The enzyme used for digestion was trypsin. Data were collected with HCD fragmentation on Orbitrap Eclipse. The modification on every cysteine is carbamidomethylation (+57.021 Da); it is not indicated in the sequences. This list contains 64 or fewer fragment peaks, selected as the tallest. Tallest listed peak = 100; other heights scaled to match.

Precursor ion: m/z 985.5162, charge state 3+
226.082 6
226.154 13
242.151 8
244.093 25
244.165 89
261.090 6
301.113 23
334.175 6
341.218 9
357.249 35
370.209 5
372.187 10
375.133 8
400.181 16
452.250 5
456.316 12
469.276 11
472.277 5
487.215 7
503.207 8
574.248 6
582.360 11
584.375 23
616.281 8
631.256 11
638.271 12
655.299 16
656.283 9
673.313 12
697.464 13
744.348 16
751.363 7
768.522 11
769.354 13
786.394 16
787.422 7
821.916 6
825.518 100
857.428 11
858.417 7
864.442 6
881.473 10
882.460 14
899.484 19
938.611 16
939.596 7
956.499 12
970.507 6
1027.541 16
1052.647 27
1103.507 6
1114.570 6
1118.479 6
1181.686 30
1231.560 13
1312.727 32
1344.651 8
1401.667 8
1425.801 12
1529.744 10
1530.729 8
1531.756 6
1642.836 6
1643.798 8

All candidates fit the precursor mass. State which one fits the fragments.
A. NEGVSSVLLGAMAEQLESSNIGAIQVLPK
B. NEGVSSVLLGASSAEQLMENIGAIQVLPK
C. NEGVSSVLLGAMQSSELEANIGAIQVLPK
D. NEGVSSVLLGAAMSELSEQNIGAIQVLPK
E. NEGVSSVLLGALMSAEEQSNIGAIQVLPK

B

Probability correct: 0.99
Explained peaks: 226.082 is b2-H2O | 226.154 is y2-H2O | 242.151 is int(QL) | 244.093 is b2 | 244.165 is y2 | 261.090 is int(ME) | 301.113 is b3 | 341.218 is int(IQV) | 357.249 is y3 | 370.209 is int(GAIQ) | 372.187 is a4 | 375.133 is int(MEN) | 400.181 is b4 | 456.316 is y4 | 487.215 is b5 | 574.248 is b6 | 584.375 is y5 | 655.299 is b7-H2O | 656.283 is b7-NH3 | 673.313 is b7 | 697.464 is y6 | 786.394 is b8 | 825.518 is y8 | 881.473 is b9-H2O | 882.460 is b9-NH3 | 899.484 is b9 | 938.611 is y9 | 956.499 is b10 | 1027.541 is b11 | 1052.647 is y10 | 1114.570 is b12 | 1181.686 is y11 | 1312.727 is y12 | 1401.667 is b15 | 1425.801 is y13 | 1529.744 is b16 | 1642.836 is b17